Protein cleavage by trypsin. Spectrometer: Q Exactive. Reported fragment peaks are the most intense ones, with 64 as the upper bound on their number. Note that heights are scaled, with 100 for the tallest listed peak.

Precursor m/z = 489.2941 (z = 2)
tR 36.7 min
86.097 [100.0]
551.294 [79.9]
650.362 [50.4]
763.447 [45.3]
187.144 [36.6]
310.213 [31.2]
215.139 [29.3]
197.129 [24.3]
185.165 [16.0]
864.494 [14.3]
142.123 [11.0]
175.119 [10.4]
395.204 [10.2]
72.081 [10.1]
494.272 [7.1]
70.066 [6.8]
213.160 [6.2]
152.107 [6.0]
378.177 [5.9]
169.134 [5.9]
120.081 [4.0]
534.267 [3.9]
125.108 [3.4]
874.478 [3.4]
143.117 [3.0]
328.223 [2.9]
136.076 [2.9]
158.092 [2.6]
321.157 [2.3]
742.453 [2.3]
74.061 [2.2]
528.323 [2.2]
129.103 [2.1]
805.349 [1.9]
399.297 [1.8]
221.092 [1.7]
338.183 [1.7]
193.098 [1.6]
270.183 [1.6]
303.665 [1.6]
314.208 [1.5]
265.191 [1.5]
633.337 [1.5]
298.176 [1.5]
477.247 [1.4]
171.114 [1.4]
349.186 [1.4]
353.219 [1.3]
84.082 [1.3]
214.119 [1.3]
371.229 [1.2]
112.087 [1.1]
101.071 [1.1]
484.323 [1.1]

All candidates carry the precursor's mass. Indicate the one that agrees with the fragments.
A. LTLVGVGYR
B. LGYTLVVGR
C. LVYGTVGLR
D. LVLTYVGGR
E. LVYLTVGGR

A, sequence LTLVGVGYR.

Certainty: 99%
Annotation:
m/z 72.08: immonium V
m/z 74.06: immonium T
m/z 86.10: immonium L/I
m/z 112.09: immonium R-NH3
m/z 136.08: immonium Y
m/z 158.09: y1-NH3+
m/z 175.12: y1+
m/z 185.17: LV-CO internal
m/z 187.14: a2+
m/z 193.10: GY-CO internal
m/z 197.13: b2-H2O+
m/z 213.16: LV internal
m/z 214.12: GVG internal
m/z 215.14: b2+
m/z 221.09: GY internal
m/z 270.18: LVG internal
m/z 310.21: b3-H2O+
m/z 314.21: TLV internal
m/z 321.16: y2-NH3+
m/z 328.22: b3+
m/z 338.18: y2+
m/z 371.23: TLVG internal
m/z 378.18: y3-NH3+
m/z 395.20: y3+
m/z 477.25: y4-NH3+
m/z 494.27: y4+
m/z 534.27: y5-NH3+
m/z 551.29: y5+
m/z 633.34: y6-NH3+
m/z 650.36: y6+
m/z 763.45: y7+
m/z 864.49: y8+